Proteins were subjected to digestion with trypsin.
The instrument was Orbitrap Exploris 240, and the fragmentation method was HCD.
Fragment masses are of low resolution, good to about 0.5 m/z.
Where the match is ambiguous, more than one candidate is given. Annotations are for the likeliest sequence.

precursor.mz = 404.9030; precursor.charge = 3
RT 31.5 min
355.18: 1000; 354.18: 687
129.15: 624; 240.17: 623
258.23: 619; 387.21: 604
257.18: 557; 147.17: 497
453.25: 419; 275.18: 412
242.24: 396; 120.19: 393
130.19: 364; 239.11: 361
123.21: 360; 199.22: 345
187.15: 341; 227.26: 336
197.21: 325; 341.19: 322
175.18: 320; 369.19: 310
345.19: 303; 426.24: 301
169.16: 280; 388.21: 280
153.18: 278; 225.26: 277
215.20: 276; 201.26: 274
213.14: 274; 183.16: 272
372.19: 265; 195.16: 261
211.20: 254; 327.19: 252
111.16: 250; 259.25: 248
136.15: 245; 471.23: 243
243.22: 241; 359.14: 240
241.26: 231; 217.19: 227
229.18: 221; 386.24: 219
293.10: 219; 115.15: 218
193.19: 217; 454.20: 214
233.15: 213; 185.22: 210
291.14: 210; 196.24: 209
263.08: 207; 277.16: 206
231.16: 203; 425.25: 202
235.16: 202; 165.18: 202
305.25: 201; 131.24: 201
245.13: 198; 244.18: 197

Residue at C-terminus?
Residue: lysine (K).

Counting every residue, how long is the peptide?
Length: 10 residues.

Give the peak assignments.
147.17 y1 +K, 275.18 y2 +Q, 257.18 b2 +QQ, 372.19 b3 +D, 471.23 b4 +V, 229.18 a2

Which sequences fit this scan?
QQDVIQLLQK, almost certain

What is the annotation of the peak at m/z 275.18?
The peak at m/z 275.18 is y2: the last 2 residues (QK), charge 1+.

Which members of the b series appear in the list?
b2, b3 and b4.

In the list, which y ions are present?
y1 and y2.